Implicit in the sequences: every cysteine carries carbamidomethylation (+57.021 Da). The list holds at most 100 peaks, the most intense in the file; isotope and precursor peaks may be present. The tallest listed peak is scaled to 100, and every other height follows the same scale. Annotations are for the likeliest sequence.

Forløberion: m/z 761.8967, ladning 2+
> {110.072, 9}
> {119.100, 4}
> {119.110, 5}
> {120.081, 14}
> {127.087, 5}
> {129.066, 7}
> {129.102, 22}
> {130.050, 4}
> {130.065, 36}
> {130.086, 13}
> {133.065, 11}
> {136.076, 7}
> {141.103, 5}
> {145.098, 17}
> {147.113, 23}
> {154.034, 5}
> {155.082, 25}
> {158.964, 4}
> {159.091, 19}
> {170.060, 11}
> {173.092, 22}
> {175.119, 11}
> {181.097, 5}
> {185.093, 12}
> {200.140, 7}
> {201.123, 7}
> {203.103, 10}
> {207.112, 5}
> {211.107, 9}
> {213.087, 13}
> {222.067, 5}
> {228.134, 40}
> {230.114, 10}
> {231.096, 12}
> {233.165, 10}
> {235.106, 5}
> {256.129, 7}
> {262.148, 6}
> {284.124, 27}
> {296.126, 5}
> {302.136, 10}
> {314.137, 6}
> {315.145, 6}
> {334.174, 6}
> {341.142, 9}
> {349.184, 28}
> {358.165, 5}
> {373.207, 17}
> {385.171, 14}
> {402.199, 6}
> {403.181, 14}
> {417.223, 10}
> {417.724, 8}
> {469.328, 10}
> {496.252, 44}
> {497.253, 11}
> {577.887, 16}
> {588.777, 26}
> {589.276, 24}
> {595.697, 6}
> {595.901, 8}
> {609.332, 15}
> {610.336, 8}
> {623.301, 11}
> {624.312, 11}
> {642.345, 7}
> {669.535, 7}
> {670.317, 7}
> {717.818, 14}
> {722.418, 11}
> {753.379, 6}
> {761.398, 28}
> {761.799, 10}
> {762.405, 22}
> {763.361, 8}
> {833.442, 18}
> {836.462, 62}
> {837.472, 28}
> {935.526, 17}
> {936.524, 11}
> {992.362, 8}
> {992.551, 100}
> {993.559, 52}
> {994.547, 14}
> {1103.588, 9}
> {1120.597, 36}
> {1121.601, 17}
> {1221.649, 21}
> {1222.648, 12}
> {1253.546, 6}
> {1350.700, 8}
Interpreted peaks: 992.551 is y9, 836.462 is y7, 993.559 is y9 isotope, 496.252 is y4, 228.134 is int(NL), 1120.597 is y10, 349.184 is y3, 837.472 is y7 isotope, 284.124 is b3-H2O, 155.082 is b2-H2O, 173.092 is b2, 1221.649 is y11, 935.526 is y8, 145.098 is a2, 1121.601 is y10 isotope, 609.332 is y5, 403.181 is b4, 385.171 is b4-H2O, 120.081 is immonium F, 213.087 is int(TE-H2O), 231.096 is int(TE), 1222.648 is y11 isotope, 175.119 is y1, 936.524 is y8 isotope, 722.418 is y6, 497.253 is y4 isotope, 302.136 is b3, 203.103 is int(TE-CO), 230.114 is int(TQ), 1103.588 is y10-NH3, 1350.700 is y12, 610.336 is y5 isotope, 200.140 is int(NL-CO), 753.379 is precursor-NH3^2+, 262.148 is y2, 235.106 is int(FS), 207.112 is int(FS-CO)
Sequence: ATETQGVNLLFSSR
Est. probability: 99%
Also possible: none
Modified residues: none
Elemental formula: C65H107N19O23
Calculated monoisotopic mass: 1521.7787 Da
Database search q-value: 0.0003
Observed mass: 1521.779 Da
Residues whose order the peaks leave open: A1-T2

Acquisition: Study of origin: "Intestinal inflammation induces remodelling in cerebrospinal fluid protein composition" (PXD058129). Species sampled: Mus musculus. Sample conditions: material: cerebrospinal fluid; extract: ENRICH-iST bead enrichment. Peptides were generated by digestion with trypsin. Which instrument? Q Exactive.